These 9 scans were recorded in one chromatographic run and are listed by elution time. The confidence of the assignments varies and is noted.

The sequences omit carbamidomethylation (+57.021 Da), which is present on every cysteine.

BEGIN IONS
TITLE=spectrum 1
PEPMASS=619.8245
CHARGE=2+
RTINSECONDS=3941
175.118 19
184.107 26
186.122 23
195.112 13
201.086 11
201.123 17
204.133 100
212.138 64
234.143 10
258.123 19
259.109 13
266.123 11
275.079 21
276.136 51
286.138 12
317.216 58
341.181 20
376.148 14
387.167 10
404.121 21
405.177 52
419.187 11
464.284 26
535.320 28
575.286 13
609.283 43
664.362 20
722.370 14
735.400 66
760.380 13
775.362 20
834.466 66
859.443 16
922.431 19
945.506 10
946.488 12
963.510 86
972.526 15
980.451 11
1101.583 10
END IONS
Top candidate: MKE(me)TAEAFLGK
Confidence: 0.45
Other possibilities: MK(me)ETAEAFLGK (0.40)
Too few site-determining ions to place the modification firmly.
Annotated peaks, assuming the first:
y_2-H2O: 186.122
y_2: 204.133
y_3: 317.216
internal-AEAF: 419.187
y_4: 464.284
y_5: 535.320
b_5: 575.286
y_6: 664.362
y_7: 735.400
b_7: 775.362
b_8: 922.431

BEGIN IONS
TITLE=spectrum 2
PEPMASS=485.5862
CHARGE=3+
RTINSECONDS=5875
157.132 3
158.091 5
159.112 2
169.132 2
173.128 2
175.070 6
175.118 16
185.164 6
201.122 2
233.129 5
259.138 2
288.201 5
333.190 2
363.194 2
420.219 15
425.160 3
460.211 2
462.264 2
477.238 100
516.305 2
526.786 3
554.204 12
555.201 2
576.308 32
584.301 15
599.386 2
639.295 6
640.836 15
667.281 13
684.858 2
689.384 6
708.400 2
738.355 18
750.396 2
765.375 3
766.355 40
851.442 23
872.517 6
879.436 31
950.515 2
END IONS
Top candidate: SSVDEIILVGGSTR plus a sodium ion in place of a proton (+21.982 Da), site not determined
Confidence: 0.90
Annotated peaks:
y_1-NH3: 158.091
b_2: 175.070
y_1: 175.118
y_2-NH3: 259.138
y_3: 363.194
y_4: 420.219
y_5-NH3: 460.211
y_5: 477.238
y_6: 576.308
y_12^2+: 640.836
y_7: 689.384
a_7: 738.355
b_7: 766.355
a_8: 851.442
b_8: 879.436

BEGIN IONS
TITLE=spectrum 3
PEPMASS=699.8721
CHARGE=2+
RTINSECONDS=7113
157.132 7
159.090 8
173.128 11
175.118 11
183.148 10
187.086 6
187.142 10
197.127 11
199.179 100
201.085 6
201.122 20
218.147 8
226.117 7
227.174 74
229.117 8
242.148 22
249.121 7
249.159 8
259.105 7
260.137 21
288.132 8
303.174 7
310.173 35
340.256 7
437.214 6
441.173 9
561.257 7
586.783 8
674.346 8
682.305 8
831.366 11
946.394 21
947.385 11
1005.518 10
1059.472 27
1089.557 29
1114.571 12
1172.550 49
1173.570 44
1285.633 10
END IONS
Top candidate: IILLDCPLEYK plus a sodium ion in place of a proton (+21.982 Da), site not determined
Confidence: 0.45
Other possibilities: ILLLDCPLEYK + a sodium ion in place of a proton (+21.982 Da) (site open) (0.45)
The sequence fits with Ile and with Leu.
Annotated peaks, assuming the first:
a_2: 199.179
internal-LD-CO: 201.122
b_2: 227.174
internal-LD: 229.117
y_2: 310.173
b_3: 340.256
y_9^2+: 586.783
y_6: 831.366
y_7: 946.394
y_8: 1059.472
b_9: 1089.557
y_9: 1172.550
y_10: 1285.633

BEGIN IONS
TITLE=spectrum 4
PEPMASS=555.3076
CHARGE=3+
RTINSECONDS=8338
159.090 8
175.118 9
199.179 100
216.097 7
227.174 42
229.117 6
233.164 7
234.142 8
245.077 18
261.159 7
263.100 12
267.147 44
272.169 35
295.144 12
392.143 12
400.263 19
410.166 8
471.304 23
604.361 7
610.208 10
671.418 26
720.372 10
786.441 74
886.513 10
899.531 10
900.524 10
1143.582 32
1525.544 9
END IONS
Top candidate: ILFFDELDSLAPKR
Confidence: 0.99
Annotated peaks:
y_1: 175.118
a_2: 199.179
b_2: 227.174
internal-LD: 229.117
internal-LF-CO: 233.164
internal-DE: 245.077
internal-LF: 261.159
internal-FD: 263.100
internal-FF-CO: 267.147
internal-FF: 295.144
internal-FDE: 392.143
y_3: 400.263
internal-FFD: 410.166
y_4: 471.304
y_6: 671.418
y_7: 786.441
y_8: 899.531
y_10: 1143.582

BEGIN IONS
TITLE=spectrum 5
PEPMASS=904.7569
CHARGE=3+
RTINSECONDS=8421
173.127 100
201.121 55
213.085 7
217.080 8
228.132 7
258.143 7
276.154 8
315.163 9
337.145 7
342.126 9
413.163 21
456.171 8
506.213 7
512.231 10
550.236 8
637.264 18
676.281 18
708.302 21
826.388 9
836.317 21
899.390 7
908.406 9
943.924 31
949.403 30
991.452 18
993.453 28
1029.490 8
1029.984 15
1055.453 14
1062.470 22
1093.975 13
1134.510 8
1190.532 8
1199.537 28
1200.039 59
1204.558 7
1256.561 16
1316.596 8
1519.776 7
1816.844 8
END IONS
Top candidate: unassigned

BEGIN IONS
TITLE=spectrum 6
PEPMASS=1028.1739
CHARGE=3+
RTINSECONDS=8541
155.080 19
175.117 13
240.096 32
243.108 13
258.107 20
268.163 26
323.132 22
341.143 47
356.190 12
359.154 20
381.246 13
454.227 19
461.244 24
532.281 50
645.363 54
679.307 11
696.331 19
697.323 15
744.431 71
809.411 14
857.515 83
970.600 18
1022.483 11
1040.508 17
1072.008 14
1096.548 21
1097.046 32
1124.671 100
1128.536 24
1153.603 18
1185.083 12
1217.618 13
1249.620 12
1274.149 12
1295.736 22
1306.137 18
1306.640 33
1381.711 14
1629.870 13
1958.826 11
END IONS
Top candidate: EQTLNQILTEM(ox)DGFEGNPGIIVIAATNR with a sodium ion in place of a proton (+21.982 Da); the site is not settled
Confidence: 0.90
Annotated peaks:
internal-PG: 155.080
y_1: 175.117
b_2-H2O: 240.096
internal-NQ: 243.108
b_2: 258.107
internal-PGI: 268.163
b_3-H2O: 341.143
internal-LNQ: 356.190
b_3: 359.154
internal-PGII: 381.246
b_4-H2O: 454.227
y_4: 461.244
y_5: 532.281
y_6: 645.363
b_6-H2O: 696.331
y_7: 744.431
b_7-H2O: 809.411
y_8: 857.515
y_9: 970.600
y_20^2+: 1072.008
y_21-CH4SO^2+: 1096.548
y_21-CH4SO^2+ iso1: 1097.046
y_11: 1124.671
y_21^2+: 1128.536
y_22^2+: 1185.083
y_13: 1295.736
y_24^2+: 1306.137
y_24^2+ iso1: 1306.640
b_17: 1958.826

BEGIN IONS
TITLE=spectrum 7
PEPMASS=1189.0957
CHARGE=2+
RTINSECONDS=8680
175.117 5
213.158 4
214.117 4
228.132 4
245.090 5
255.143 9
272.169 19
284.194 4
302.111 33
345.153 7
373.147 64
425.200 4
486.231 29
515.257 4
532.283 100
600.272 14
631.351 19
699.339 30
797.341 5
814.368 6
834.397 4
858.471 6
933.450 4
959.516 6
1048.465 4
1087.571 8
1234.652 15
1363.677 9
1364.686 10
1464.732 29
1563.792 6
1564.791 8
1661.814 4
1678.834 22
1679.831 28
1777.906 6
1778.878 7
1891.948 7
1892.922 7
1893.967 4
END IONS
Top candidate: FD(-h2o)GALNVDVTEFQTNLVPYPR
Confidence: 0.90
Annotated peaks:
y_1: 175.117
internal-LV: 213.158
internal-NV: 214.117
internal-LN: 228.132
b_2: 245.090
y_2-NH3: 255.143
y_2: 272.169
b_3: 302.111
a_4: 345.153
b_4: 373.147
b_5: 486.231
y_4-NH3: 515.257
y_4: 532.283
b_6: 600.272
y_5: 631.351
b_7: 699.339
b_8-NH3: 797.341
b_8: 814.368
y_7: 858.471
y_8: 959.516
y_9: 1087.571
y_10: 1234.652
y_11: 1363.677
y_11 iso1: 1364.686
y_12: 1464.732
y_13: 1563.792
y_13 iso1: 1564.791
y_14-NH3: 1661.814
y_14: 1678.834
y_14 iso1: 1679.831
y_15: 1777.906
y_16: 1891.948

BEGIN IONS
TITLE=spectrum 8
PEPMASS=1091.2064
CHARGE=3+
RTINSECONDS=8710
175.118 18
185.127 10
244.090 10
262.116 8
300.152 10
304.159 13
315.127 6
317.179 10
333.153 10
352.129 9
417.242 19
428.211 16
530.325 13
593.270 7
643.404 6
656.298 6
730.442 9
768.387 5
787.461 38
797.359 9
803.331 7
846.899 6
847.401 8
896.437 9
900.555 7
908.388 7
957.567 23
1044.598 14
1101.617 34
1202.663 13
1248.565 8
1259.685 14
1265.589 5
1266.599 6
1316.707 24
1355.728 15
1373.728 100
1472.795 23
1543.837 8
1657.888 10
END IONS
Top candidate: LADNCSNLQGFM(ox)VFNAVGGGTGSGLGSLLLER isolated at M+1
Confidence: 0.95
Annotated peaks:
y_1: 175.118
b_2: 185.127
internal-FN: 262.116
b_3: 300.152
y_2: 304.159
internal-QGF: 333.153
internal-GFM(ox): 352.129
y_3: 417.242
y_4: 530.325
y_5: 643.404
y_6: 730.442
y_7: 787.461
y_9: 957.567
y_10: 1044.598
y_11: 1101.617
y_12: 1202.663
y_13: 1259.685
y_14: 1316.707
y_15-H2O: 1355.728
y_15: 1373.728
y_16: 1472.795
y_17: 1543.837
y_18: 1657.888

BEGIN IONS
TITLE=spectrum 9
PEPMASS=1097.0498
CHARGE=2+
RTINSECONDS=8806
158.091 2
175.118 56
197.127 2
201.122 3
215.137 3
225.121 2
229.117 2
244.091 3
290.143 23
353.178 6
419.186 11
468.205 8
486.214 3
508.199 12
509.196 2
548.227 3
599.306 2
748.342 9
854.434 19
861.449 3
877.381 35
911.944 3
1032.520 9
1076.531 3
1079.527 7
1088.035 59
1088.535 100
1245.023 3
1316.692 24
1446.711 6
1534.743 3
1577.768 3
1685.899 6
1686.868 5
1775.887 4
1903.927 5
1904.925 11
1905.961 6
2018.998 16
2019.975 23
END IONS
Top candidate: unassigned

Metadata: Protein cleavage by trypsin. Recorded on Q Exactive.